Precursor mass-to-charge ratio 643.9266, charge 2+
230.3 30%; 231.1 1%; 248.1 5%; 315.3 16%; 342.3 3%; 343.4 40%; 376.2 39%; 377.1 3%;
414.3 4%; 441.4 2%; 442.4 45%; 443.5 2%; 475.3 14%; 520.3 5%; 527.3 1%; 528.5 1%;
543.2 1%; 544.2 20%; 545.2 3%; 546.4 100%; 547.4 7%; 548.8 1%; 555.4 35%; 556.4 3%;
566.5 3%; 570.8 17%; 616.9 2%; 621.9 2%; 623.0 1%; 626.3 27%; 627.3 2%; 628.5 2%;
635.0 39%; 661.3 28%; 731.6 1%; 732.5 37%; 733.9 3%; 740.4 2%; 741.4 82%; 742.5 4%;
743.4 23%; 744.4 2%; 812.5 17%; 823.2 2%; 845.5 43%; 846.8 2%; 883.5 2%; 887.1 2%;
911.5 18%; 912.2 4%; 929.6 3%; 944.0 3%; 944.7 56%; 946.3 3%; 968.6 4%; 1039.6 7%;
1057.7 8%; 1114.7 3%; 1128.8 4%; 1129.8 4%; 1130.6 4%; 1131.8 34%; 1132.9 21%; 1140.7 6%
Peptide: (tmt)-IVLADAVK(tmt)
P(correct): 0.99
Molecular formula: C54[13C]8H109N11[15N]2O15 | Calculated monoisotopic mass: 1285.8375 Da | Mass error: +0.9 ppm | Explained intensity: 73% | Bond coverage: 7 of 7 | Protein match: Pre-mRNA-processing factor 6 (PAPYR_10088, A0ABQ8U8E7) | Residues: 319-326 | Protein's organism: Paratrimastix pyriformis | Stretches of unproven order: none
Annotation:
376.2 → y1
475.3 → y2
546.4 → y3
661.3 → y4
732.5 → y5
845.5 → y6
944.7 → y7
343.4 → b1
442.4 → b2
555.4 → b3
626.3 → b4
741.4 → b5
812.5 → b6
911.5 → b7
315.3 → a1
414.3 → a2
635.0 → parent-18(2+)
377.1 → y1 M+1
443.5 → b2 M+1
547.4 → y3 M+1
556.4 → b3 M+1
627.3 → b4 M+1
742.5 → b5 M+1

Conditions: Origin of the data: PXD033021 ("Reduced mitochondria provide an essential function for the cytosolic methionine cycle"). The sample was prepared from Paratrimastix pyriformis. Experimental condition: material: cells; tmt channels: differential centrifugation subcellular fractions (LOPIT). Enzyme: trypsin. Precursors were fragmented using CID; instrument: Orbitrap Fusion. Fragment m/z values are accurate only to about 0.5.